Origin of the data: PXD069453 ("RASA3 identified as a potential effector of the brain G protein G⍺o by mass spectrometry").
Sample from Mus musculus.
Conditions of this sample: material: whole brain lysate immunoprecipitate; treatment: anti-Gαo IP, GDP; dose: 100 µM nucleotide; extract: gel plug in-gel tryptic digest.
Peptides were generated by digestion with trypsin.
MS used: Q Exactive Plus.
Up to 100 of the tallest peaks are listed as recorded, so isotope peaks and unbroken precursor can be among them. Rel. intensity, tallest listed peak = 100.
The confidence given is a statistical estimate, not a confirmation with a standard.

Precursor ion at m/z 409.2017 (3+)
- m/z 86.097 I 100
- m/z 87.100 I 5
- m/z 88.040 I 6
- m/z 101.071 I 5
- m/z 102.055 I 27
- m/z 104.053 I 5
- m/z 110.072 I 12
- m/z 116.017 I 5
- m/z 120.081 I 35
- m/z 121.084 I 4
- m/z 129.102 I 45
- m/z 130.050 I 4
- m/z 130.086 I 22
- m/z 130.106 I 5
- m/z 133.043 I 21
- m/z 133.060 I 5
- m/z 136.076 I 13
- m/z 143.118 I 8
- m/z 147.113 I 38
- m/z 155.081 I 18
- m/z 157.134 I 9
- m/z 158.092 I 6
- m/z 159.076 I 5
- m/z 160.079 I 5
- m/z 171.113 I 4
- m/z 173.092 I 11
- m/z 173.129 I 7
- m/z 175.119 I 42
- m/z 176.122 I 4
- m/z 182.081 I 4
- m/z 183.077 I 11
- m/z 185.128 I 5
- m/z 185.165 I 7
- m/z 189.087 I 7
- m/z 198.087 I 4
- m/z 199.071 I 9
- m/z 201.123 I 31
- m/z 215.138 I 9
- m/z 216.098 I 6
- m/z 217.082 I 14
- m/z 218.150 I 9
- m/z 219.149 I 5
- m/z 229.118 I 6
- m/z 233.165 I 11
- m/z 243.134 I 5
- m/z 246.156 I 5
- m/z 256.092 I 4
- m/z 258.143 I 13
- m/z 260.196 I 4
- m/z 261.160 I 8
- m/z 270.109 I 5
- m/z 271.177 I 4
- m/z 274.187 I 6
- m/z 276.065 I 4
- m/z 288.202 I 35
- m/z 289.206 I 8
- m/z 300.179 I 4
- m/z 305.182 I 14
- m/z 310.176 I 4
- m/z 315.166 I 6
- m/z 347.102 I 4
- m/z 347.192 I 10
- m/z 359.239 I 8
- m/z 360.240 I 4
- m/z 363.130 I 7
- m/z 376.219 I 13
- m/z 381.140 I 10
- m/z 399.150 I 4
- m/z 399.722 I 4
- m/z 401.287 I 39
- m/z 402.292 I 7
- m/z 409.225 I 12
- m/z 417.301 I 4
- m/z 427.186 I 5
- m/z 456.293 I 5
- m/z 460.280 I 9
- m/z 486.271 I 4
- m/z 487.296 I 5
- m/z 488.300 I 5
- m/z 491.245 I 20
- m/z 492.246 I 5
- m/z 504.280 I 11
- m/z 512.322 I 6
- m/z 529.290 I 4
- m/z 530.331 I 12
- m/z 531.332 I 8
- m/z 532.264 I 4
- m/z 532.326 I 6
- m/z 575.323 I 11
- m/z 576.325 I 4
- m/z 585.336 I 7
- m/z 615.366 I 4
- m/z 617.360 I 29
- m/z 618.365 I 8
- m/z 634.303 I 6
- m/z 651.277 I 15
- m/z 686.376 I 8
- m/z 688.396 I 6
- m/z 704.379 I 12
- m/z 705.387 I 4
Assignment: LFVSGAC[Carbamidomethyl]DASAK
P(correct): 99%
Not ruled out: -
Formula: C52H84N14O18S
Mass error: +2.0 ppm
Intensity explained: 42%
Backbone bonds with an ion: 8 of 11
Protein: Guanine nucleotide-binding protein G(I)/G(S)/G(T) subunit beta-1 (Gnb1, P62874)
Protein positions: 198-209
Precursor neutral mass: 1224.583 Da
Stretches of unproven order: L1-F2, V3-G5
Matched peaks: imm(L/I) = 86.097; y1-H2O = 129.102; y1 = 147.113; imm(F) = 120.081; y2-NH3 = 201.123; y1-NH3 = 130.086; imm(C(cam)) = 133.043; y5 = 491.245; y6 = 651.277; y3 = 305.182; y4 = 376.219; a2 = 233.165; b6 = 575.323; b5 = 504.280; y2 = 218.150; b2 = 261.160; imm(D) = 88.040; SGA internal = 216.098; VSGA internal = 315.166; imm(L/I) isotope = 87.100; y5 isotope = 492.246; y1-H2O isotope = 130.106; imm(F) isotope = 121.084; b6 isotope = 576.325; AC[Carbamidomethyl]D internal = 347.102; b5-H2O = 486.271; SGA-H2O internal = 198.087